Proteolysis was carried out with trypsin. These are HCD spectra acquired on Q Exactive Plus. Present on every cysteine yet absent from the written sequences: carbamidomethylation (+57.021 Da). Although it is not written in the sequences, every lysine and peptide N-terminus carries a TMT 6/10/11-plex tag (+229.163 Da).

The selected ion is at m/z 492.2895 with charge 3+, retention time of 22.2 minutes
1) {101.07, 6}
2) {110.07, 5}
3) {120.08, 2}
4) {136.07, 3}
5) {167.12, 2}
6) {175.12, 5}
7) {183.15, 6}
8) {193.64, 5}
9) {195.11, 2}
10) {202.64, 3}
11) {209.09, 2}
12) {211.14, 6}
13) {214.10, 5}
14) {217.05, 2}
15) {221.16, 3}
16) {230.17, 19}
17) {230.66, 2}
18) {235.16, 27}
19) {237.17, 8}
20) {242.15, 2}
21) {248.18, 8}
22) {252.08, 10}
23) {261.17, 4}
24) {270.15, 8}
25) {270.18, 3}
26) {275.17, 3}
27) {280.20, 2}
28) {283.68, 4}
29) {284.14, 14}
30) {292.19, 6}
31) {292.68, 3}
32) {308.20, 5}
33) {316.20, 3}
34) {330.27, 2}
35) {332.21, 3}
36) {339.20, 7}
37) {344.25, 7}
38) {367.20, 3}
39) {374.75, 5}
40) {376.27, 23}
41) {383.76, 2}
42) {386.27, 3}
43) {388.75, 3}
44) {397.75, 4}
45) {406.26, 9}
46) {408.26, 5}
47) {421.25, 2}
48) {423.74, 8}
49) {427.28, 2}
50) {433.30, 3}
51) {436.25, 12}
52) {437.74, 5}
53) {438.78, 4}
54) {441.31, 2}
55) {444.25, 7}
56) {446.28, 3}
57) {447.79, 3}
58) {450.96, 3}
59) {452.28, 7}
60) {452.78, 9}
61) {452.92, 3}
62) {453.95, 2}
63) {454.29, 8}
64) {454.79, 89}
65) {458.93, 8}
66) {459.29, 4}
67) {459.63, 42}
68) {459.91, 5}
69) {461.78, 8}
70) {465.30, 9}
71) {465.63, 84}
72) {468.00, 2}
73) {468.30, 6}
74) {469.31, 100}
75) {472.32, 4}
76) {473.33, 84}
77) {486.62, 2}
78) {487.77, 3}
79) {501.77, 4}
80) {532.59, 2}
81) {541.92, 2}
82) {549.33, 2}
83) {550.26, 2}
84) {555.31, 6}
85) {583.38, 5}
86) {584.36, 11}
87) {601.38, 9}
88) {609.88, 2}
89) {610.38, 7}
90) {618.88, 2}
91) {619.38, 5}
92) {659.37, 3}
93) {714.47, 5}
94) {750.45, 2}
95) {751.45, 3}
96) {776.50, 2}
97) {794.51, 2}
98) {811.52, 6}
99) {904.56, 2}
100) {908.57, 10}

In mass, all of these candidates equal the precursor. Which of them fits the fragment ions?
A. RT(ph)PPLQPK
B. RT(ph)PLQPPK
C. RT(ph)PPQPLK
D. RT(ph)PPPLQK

(A)
Ion types: b and y; matched: 14 for A, 11 for B, 9 for C and 9 for D.

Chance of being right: 0.99
Assigned peaks:
- immonium Q, 101.07
- int PP-CO, 167.12
- int PL-CO, 183.15
- b1++, 193.64
- int PP, 195.11
- int PL, 211.14
- cleaved tag, 230.17
- b2-H3PO4++, 235.16
- y2++, 237.17
- int LQ, 242.15
- b3-H3PO4++, 283.68
- b2++, 284.14
- y3-NH3++, 292.68
- int PPL, 308.20
- b4-H3PO4++, 332.21
- int PLQ, 339.20
- y1, 376.27
- b1, 386.27
- b5-H3PO4++, 388.75
- y5-NH3++, 397.75
- y5++, 406.26
- int PPLQ, 436.25
- b5++, 437.74
- y6-NH3++, 446.28
- b6-H3PO4++, 452.78
- y6++, 454.79
- parent-H3PO4+++, 459.63
- b2-H3PO4, 469.31
- y2, 473.33
- b6++, 501.77
- b2-NH3, 550.26
- y3-H2O, 583.38
- y3-NH3, 584.36
- y3, 601.38
- y4, 714.47
- b5-H3PO4, 776.50
- y5, 811.52
- b6-H3PO4, 904.56
- y6, 908.57